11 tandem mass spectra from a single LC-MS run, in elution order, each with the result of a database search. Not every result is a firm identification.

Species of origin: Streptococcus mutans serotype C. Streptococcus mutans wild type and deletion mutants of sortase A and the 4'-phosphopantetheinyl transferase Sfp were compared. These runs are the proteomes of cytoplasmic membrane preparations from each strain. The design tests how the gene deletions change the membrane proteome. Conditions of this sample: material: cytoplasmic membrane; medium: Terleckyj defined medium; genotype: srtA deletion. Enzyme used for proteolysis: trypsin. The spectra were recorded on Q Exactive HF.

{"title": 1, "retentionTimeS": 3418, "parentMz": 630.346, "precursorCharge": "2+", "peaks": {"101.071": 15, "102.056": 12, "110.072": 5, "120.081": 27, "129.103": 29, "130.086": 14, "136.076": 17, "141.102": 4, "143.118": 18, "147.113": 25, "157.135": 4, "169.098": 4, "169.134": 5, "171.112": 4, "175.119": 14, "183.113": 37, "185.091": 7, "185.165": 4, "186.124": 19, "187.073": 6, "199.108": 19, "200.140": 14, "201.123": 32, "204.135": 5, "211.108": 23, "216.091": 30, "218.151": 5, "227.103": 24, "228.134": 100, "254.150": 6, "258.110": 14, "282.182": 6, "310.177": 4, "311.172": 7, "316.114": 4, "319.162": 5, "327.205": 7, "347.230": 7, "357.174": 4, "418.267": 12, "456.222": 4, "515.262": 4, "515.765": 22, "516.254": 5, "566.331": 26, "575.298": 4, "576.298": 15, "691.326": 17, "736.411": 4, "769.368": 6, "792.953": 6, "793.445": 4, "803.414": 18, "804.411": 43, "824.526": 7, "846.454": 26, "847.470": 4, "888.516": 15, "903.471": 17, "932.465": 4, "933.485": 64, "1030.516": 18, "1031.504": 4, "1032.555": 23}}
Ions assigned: nothing assigned
Possible sequences: unknown

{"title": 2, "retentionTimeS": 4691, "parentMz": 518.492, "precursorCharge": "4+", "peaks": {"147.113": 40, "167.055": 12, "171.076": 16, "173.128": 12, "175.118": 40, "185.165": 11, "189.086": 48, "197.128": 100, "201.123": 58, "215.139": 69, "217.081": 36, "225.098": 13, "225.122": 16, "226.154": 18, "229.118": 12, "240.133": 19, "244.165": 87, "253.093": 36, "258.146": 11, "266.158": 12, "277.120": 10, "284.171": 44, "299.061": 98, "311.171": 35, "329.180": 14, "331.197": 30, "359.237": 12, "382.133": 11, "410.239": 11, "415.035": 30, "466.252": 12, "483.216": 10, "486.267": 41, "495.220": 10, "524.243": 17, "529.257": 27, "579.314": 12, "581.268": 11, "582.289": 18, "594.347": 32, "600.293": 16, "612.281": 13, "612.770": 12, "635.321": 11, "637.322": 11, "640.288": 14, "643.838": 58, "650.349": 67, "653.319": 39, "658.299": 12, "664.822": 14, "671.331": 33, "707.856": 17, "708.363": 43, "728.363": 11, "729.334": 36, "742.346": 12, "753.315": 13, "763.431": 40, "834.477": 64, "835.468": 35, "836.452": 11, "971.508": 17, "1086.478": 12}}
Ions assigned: 147.113 -> y1 +K | 284.171 -> y2 +H | 529.257 -> y4 +MN | 658.299 -> y5 +Q[Deamidated] | 729.334 -> y6 +A | 1086.478 -> y9 +DEL | 612.281 -> y10(2+) +H | 742.346 -> y12(2+) +FI | 581.268 -> y14(3+) +EE | 225.122 -> b2-18 | 215.139 -> a2
Possible sequences:
  ELSEEFIHDELAQ[Deamidated]MNHK | 0.85
  ELSEEFIHDELAQMN[Deamidated]HK | 0.10
The doubt is over which residue is modified.

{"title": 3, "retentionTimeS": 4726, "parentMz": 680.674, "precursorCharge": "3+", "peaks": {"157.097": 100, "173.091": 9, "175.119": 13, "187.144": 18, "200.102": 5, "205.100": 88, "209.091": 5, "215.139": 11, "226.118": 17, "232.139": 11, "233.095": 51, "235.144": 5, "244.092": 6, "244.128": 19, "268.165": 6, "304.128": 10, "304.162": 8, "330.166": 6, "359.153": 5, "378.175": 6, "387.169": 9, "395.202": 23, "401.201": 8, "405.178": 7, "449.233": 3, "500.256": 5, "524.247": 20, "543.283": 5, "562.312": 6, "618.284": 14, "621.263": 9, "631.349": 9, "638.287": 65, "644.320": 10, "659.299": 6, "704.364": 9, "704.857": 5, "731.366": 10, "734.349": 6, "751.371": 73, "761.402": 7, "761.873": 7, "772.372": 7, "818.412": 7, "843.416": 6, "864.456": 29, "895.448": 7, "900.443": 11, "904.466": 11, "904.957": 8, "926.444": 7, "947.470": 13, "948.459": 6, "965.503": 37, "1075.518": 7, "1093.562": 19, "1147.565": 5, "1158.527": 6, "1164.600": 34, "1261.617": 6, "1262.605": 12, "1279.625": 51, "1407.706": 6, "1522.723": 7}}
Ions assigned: 175.119 -> y1 +R | 232.139 -> y2 +G | 395.202 -> y3 +Y | 524.247 -> y4 +E | 638.287 -> y5 +N | 751.371 -> y6 +L | 864.456 -> y7 +L | 965.503 -> y8 +T | 1093.562 -> y9 +Q | 1164.600 -> y10 +A | 1279.625 -> y11 +N[Deamidated] | 1407.706 -> y12 +K | 704.364 -> y12(2+) | 761.873 -> y13(2+) +D | 818.412 -> y14(2+) +I | 904.466 -> y16(2+) +AT | 233.095 -> b2 +TM | 304.128 -> b3 +A | 405.178 -> b4 +T | 1075.518 -> b10 | 378.175 -> y3-17 | 621.263 -> y5-17 | 734.349 -> y6-17 | 1147.565 -> y10-17 | 1261.617 -> y11-18 | 1262.605 -> y11-17 | 895.448 -> y16-18(2+) | 387.169 -> b4-18 | 500.256 -> b5-18 | 205.100 -> a2 | 173.091 -> int. AT | 187.144 -> int. TI-28 | 200.102 -> int. AQ | 215.139 -> int. TI | 244.092 -> int. NE | 244.128 -> int. DK | 330.166 -> int. TID | 359.153 -> int. DKN[Deamidated] | 401.201 -> int. ATID
Possible sequences:
  TMATIDKN[Deamidated]AQTLLNEYGR | 0.99

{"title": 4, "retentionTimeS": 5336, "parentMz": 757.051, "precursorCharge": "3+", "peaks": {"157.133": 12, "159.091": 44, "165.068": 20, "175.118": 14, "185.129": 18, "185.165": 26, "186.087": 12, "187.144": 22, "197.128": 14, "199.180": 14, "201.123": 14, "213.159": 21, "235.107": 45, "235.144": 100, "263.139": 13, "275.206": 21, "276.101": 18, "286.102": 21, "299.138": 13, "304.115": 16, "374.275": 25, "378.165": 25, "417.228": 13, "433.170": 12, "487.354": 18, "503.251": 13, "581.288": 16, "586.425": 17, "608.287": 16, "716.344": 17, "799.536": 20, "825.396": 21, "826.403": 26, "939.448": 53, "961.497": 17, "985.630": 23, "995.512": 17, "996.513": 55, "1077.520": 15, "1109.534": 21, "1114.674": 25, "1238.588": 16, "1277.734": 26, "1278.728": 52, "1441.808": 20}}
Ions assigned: 275.206 -> y2 +KK | 374.275 -> y3 +V | 487.354 -> y4 +I | 586.425 -> y5 +V | 799.536 -> y7 +NV | 985.630 -> y9 +SV | 1114.674 -> y10 +E | 1277.734 -> y11 +Y | 263.139 -> b2 +VY | 378.165 -> b3 +D | 235.144 -> a2 | 286.102 -> int. SDT-18 | 304.115 -> int. SDT | 1278.728 -> y11+i
Possible sequences:
  VYDFSDTYYESVNVVIVKK as its M+1 isotope | 0.99

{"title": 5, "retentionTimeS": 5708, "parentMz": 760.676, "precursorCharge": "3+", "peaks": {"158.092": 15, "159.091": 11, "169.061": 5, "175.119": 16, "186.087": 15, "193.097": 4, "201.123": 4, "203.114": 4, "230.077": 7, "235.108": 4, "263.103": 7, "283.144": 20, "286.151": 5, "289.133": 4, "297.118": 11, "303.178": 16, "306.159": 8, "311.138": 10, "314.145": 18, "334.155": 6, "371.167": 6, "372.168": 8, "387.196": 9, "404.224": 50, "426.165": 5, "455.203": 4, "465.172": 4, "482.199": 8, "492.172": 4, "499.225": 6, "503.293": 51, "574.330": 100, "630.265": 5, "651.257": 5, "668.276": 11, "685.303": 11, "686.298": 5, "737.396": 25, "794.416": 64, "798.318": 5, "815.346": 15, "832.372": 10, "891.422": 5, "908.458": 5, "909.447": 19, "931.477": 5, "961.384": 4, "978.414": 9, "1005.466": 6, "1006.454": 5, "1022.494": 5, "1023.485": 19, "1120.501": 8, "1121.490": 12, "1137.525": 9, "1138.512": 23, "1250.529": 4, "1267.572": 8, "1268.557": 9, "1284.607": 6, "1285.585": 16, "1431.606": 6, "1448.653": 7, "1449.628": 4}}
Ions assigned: 175.119 -> y1 +R | 303.178 -> y3 +GA | 404.224 -> y4 +T | 503.293 -> y5 +V | 574.330 -> y6 +A | 737.396 -> y7 +Y | 794.416 -> y8 +G | 909.447 -> y9 +N[Deamidated] | 1023.485 -> y10 +N | 1138.512 -> y11 +D | 1285.585 -> y12 +F | 1448.653 -> y13 +Y | 186.087 -> b2 +NA | 314.145 -> b3 +Q | 371.167 -> b4 +G | 499.225 -> b5 +Q | 685.303 -> b6 +W | 832.372 -> b7 +F | 387.196 -> y4-17 | 1005.466 -> y10-18 | 1006.454 -> y10-17 | 1120.501 -> y11-18 | 1121.490 -> y11-17 | 1267.572 -> y12-18 | 1268.557 -> y12-17 | 1431.606 -> y13-17 | 169.061 -> b2-17 | 297.118 -> b3-17 | 482.199 -> b5-17 | 668.276 -> b6-17 | 815.346 -> b7-17 | 978.414 -> b8-17 | 158.092 -> a2 | 286.151 -> a3 | 201.123 -> int. VT | 230.077 -> int. DN | 235.108 -> int. YA | 263.103 -> int. FD | 283.144 -> int. FY-28 | 306.159 -> int. WF-28 | 311.138 -> int. FY | 334.155 -> int. WF | 372.168 -> int. GQW | 426.165 -> int. YFD | 492.172 -> int. FDNN[Deamidated] | 159.091 -> immonium W
Possible sequences:
  NAQGQWFYFDNN[Deamidated]GYAVTGAR | 0.90
  NAQGQWFYFDN[Deamidated]NGYAVTGAR | 0.10
The doubt is over which residue is modified.

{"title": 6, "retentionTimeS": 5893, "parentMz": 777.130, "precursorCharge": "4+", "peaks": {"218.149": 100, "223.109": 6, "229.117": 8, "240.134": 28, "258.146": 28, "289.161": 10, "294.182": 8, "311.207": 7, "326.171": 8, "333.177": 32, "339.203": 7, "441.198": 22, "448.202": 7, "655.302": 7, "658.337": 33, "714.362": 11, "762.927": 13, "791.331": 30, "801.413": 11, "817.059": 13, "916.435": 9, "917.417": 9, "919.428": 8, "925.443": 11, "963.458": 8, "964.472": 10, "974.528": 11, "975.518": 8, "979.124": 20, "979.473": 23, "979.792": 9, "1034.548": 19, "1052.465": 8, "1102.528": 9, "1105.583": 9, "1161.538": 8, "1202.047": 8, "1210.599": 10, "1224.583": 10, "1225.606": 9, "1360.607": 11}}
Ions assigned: 218.149 -> y2 +AK | 333.177 -> y3 +D | 448.202 -> y4 +D | 658.337 -> y6 +PI | 762.927 -> y15(2+) | 1210.599 -> y24(2+) | 979.124 -> y29(3+) | 258.146 -> b3 +GIS | 1224.583 -> b25(2+) | 240.134 -> b3-18 | 339.203 -> b4-18 | 229.117 -> int. VE | 326.171 -> int. PID | 441.198 -> int. PIDD
Possible sequences:
  GISVEAEVGTIGGEEDGIIGRGELAPIDDAK + a potassium ion in place of a proton (+37.956 Da) (site open) | 0.40

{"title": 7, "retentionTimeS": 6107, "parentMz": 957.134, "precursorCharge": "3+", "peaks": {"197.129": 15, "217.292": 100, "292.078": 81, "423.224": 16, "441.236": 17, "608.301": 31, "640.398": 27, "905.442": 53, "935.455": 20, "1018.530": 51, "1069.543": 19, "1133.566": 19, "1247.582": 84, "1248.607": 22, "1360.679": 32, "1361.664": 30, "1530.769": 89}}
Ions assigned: 905.442 -> y8 | 1018.530 -> y9 +L | 1133.566 -> y10 +N[Deamidated] | 1247.582 -> y11 +N | 1360.679 -> y12 +I | 1530.769 -> y14 +GL | 1069.543 -> y20(2+) | 292.078 -> b2 +MC[Carbamidomethyl] | 441.236 -> int. PIET | 608.301 -> int. PEGPNI
Possible sequences:
  MC[Carbamidomethyl]PIETPEGPNIGLINN[Deamidated]LSSYGHLNK | 0.80
  MC[Carbamidomethyl]PIETPEGPNIGLIN[Deamidated]NLSSYGHLNK | 0.05
The doubt is over which residue is modified.

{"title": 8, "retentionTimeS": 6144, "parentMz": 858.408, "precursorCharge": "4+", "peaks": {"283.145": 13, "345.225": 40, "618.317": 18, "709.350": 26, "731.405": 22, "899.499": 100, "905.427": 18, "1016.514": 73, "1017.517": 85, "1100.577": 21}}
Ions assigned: 345.225 -> y3 +GIR | 618.317 -> y6 +TGD | 731.405 -> y7 +I | 899.499 -> y9 +PA | 1100.577 -> y11 +NS
Possible sequences:
  MLQQYNTYWSNIDDNIQTTNSPAITGDGIR as its M+1 isotope | 0.50

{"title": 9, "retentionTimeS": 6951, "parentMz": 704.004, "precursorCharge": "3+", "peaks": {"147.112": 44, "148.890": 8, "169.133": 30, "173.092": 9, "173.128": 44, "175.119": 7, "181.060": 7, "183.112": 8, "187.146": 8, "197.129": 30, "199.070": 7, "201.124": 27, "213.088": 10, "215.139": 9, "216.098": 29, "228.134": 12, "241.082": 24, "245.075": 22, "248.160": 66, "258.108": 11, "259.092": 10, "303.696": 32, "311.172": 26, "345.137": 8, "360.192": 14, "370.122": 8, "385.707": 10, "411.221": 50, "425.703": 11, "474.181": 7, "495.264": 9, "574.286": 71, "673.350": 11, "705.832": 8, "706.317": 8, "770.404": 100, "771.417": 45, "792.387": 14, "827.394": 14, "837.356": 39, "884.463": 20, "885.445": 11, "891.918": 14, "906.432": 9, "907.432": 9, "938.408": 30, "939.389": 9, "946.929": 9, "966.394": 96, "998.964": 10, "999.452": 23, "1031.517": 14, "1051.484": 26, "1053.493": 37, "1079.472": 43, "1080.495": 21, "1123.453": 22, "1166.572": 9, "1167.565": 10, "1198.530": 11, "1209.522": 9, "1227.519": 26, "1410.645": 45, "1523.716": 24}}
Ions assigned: 147.112 -> y1 +K | 248.160 -> y2 +T | 411.221 -> y3 +Y | 574.286 -> y4 +Y | 673.350 -> y5 +V | 770.404 -> y6 +P | 385.707 -> y6(2+) | 884.463 -> y7 +N | 1031.517 -> y8 +F | 1410.645 -> y11 +D[Cation:Na]EI | 705.832 -> y11(2+) | 1523.716 -> y12 +I | 998.964 -> y16(2+) | 201.124 -> b2 +LS | 837.356 -> b7 | 966.394 -> b8 +E | 1079.472 -> b9 +I | 946.929 -> y15-17(2+) | 183.112 -> b2-18 | 311.172 -> b3-18 | 1209.522 -> b10-17 | 173.128 -> a2 | 938.408 -> a8 | 1051.484 -> a9 | 169.133 -> int. PV-28 | 197.129 -> int. PV | 216.098 -> int. SQ | 241.082 -> int. EE-18 | 258.108 -> int. QE | 259.092 -> int. EE | 345.137 -> int. SQE | 360.192 -> int. PVY | 474.181 -> int. SQEE
Possible sequences:
  LSQEEIDEIFNPVYYTK, carrying a sodium ion in place of a proton (+21.982 Da) at an undetermined site | 0.90

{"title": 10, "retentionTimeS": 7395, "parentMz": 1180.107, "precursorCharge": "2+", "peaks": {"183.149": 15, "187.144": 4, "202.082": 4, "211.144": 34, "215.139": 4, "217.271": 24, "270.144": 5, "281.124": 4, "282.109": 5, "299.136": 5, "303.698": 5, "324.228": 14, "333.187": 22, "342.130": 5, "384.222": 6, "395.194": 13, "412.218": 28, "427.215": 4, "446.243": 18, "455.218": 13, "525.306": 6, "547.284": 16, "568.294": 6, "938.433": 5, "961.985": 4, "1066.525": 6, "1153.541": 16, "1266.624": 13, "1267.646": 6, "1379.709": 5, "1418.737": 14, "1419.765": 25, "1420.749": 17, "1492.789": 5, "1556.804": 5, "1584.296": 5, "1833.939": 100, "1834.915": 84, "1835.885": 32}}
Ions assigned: 333.187 -> y3 +TGR | 547.284 -> y5 +VD | 1066.525 -> y10 | 1153.541 -> y11 +S | 1266.624 -> y12 +I | 1379.709 -> y13 +I | 1492.789 -> y14 +I | 1833.939 -> y17 +PED | 202.082 -> b2 +NS | 299.136 -> b3 +P | 412.218 -> b4 +L | 525.306 -> b5 +I | 1420.749 -> b14 | 281.124 -> b3-18 | 282.109 -> b3-17 | 395.194 -> b4-17 | 384.222 -> a4 | 183.149 -> int. PL-28 | 211.144 -> int. PL | 324.228 -> int. PLI | 342.130 -> int. PED | 568.294 -> int. PEDII
Possible sequences:
  NSPLIPEDIIISGAIYDVDTGR as its M+1 isotope | 0.99

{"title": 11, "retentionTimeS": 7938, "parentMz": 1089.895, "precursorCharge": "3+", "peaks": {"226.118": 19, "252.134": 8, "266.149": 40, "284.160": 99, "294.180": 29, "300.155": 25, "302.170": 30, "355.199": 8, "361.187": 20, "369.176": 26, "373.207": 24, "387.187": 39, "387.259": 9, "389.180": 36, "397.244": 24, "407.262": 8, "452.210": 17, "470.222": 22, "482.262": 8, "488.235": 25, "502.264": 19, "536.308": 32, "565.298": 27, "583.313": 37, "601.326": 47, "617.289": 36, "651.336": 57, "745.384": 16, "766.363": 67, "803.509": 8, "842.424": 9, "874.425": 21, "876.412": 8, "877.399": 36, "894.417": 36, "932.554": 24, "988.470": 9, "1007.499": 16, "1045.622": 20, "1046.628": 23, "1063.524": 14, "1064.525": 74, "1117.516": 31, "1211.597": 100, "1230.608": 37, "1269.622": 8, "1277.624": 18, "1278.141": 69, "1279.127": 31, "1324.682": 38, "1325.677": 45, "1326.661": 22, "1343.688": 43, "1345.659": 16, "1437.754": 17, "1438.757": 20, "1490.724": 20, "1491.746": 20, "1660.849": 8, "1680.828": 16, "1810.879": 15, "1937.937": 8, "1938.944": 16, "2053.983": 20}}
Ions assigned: 294.180 -> y2 +FK | 407.262 -> y3 +L | 536.308 -> y4 +E | 651.336 -> y5 +D | 766.363 -> y6 +N[Deamidated] | 894.417 -> y7 +Q | 1007.499 -> y8 +I | 1064.525 -> y9 +G | 1211.597 -> y10 +F | 1324.682 -> y11 +I | 1437.754 -> y12 +L | 1680.828 -> y14 +NE | 1277.624 -> y22(2+) | 302.170 -> b3 +ITS | 601.326 -> b6 +IAD | 876.412 -> y7-18 | 877.399 -> y7-17 | 1325.677 -> y23-17(2+) | 284.160 -> b3-18 | 397.244 -> b4-18 | 583.313 -> b6-18 | 842.424 -> b16-18(2+) | 226.118 -> int. PAG | 300.155 -> int. IAD | 373.207 -> int. TSIA | 387.187 -> int. SIAD | 389.180 -> int. PAGY | 502.264 -> int. PAGYI | 617.289 -> int. PAGYID | 1438.757 -> y12+i
Possible sequences:
  ITSIADIPAGYIDKENELIFGIQN[Deamidated]DELFK | 0.98